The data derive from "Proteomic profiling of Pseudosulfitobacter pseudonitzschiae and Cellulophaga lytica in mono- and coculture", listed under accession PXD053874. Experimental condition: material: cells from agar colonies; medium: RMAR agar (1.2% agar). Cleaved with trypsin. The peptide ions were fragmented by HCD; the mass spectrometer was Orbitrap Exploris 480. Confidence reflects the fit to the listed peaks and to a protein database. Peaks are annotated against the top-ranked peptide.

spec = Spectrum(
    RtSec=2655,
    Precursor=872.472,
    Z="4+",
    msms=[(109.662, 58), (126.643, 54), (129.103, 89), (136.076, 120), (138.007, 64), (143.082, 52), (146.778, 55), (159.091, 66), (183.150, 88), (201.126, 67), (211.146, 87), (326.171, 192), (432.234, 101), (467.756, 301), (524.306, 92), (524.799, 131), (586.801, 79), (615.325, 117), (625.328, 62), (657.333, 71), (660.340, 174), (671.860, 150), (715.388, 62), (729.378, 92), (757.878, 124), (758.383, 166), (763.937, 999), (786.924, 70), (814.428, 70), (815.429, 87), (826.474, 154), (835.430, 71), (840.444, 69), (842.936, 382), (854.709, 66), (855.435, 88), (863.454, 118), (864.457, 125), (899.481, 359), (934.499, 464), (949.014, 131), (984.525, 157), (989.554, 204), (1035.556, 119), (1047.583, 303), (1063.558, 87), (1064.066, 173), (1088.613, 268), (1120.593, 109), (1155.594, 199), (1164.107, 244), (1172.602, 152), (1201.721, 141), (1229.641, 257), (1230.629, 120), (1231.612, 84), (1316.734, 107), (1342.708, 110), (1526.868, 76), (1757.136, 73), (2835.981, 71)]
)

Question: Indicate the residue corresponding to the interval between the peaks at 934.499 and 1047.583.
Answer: With a residue mass of 113.084, leucine or isoleucine (L/I) matches the gap of 113.084.

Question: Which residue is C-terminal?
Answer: Lysine (K)

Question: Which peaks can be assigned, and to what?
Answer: y6 660.340, y11 1172.602, y11++ 586.801, y12 1229.641, y12++ 615.325, y13 1342.708, y13++ 671.860, y14++ 729.378, y15++ 757.878, y16++ 814.428, y17++ 842.936, y18++ 899.481, y19++ 949.014, y20++ 984.525, y22++ 1063.558, y23++ 1120.593, y24++ 1164.107, b8 863.454, b8++ 432.234, b9 934.499, b9++ 467.756, b10 1047.583, y1-H2O 129.103, y11-NH3 1155.594, b16-H2O++ 786.924, b22-H2O++ 1064.066, internal-IS 201.126, imm Y 136.076, y15++ M+1 758.383, b8 M+1 864.457

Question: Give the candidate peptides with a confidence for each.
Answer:
  YTSKGNLVAIISNGTAVLGLGDIGPEASKPVMEGK: 99%